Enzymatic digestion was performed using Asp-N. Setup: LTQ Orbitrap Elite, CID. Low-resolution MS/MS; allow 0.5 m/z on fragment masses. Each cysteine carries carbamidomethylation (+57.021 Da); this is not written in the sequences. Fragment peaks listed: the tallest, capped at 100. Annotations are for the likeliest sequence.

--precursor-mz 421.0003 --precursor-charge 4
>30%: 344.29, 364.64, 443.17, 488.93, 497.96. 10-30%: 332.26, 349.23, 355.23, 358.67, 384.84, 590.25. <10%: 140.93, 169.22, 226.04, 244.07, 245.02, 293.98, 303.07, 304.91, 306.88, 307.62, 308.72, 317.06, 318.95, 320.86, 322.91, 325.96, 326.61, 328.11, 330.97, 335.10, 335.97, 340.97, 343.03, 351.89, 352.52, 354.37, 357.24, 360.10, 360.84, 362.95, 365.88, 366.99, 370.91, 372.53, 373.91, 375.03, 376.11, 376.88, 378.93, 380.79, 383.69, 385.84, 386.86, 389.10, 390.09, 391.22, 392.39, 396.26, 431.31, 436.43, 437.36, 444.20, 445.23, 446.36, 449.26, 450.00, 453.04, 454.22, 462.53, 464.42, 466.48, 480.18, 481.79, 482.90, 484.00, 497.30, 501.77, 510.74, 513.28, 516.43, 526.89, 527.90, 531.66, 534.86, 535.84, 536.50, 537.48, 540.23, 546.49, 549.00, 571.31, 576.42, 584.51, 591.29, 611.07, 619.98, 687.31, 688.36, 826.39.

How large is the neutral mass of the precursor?
Taking the proton mass 1.00728 off the m/z and then multiplying by 4 gives 1679.972 Da.

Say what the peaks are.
[(244.07, "y2"), (443.17, "y4"), (590.25, "y5"), (687.31, "y6"), (344.29, "y6++"), (497.96, "b10++"), (332.26, "b10+++"), (364.64, "b11+++"), (619.98, "b12++"), (355.23, "y3-NH3"), (488.93, "b10-H2O++"), (358.67, "b11-H2O+++"), (384.84, "y11-H2O+++ or y11-NH3+++"), (444.20, "y4 13C"), (591.29, "y5 13C"), (688.36, "y6 13C")]

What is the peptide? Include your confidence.
APKSKKVAPSPFAQPK, near certain, 99%